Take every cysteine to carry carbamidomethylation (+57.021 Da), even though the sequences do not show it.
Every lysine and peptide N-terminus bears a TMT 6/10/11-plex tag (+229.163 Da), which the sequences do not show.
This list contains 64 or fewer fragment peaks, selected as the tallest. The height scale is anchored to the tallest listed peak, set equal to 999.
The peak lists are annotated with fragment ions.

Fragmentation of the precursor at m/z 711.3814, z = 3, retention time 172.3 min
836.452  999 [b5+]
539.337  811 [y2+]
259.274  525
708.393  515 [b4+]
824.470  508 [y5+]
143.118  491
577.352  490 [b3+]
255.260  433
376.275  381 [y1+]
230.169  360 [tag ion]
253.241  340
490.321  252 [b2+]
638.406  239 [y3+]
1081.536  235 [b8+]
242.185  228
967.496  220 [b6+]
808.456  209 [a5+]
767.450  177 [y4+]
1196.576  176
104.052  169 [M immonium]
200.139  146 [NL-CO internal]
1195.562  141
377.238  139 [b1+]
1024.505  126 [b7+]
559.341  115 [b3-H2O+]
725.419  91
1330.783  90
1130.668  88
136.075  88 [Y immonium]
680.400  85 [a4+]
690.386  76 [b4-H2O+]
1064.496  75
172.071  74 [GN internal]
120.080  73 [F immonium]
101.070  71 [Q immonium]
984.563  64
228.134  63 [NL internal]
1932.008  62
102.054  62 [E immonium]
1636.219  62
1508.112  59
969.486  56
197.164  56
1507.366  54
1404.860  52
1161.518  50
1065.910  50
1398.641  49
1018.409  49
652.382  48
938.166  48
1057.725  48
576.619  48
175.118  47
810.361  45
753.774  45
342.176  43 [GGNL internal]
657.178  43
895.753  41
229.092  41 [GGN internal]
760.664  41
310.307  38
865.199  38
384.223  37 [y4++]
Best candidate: FISMQMGGNLGEVYK - near certain, 99%
Elemental formula: C90[13C]8H156N20[15N]2O26S2; Calculated monoisotopic mass: 2131.1212 Da; Error: +0.6 ppm; Share of listed intensity explained: 64%; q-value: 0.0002; Protein match: Arginine kinase (MGAL_10B039074, A0A8B6G3L2); Protein positions: 246-260; Taxon: Mytilus galloprovincialis; Order not shown by the fragments: N9-L10

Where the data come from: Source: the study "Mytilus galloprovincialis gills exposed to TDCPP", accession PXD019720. Source organism: Mytilus galloprovincialis. Sample details: run type: fraction series; material: gills; mixed conditions: control, solvent control (acetone) and TDCPP 10 µg/L at 7 and 28 days; extract: high pH reversed-phase peptide fraction; fraction: fraction 7. Digested with trypsin. Analysis was carried out on LTQ Orbitrap Elite.